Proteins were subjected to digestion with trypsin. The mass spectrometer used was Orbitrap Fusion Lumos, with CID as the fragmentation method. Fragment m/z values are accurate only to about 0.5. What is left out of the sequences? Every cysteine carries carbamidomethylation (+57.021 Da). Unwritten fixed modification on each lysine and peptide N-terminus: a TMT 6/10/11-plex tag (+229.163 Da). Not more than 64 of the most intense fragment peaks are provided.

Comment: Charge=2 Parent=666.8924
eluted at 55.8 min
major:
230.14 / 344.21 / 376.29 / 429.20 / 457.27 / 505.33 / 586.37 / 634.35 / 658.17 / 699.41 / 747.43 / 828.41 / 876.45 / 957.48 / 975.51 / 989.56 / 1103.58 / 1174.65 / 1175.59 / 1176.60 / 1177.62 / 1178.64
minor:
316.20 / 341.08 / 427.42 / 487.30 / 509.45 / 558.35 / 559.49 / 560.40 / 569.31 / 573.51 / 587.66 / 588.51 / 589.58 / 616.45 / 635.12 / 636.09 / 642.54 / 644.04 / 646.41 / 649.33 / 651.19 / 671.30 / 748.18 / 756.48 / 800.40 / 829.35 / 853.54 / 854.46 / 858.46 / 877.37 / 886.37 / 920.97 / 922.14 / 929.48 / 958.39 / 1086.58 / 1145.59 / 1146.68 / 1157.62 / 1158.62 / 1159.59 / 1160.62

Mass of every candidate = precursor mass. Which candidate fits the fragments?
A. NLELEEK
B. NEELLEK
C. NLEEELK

The answer is A, NLELEEK.

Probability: 99%
Annotation: [(658.17, "p-18(2+)"), (586.37, "b3"), (747.43, "y4"), (828.41, "b5"), (505.33, "y2"), (876.45, "y5"), (957.48, "b6"), (989.56, "y6"), (376.29, "y1"), (344.21, "b1"), (634.35, "y3"), (429.20, "a2"), (457.27, "b2"), (699.41, "b4"), (858.46, "y5-18"), (558.35, "a3"), (316.20, "a1"), (487.30, "y2-18"), (929.48, "a6"), (800.40, "a5"), (958.39, "b6 M+1"), (829.35, "b5 M+1"), (877.37, "y5 M+1"), (569.31, "b3-17")]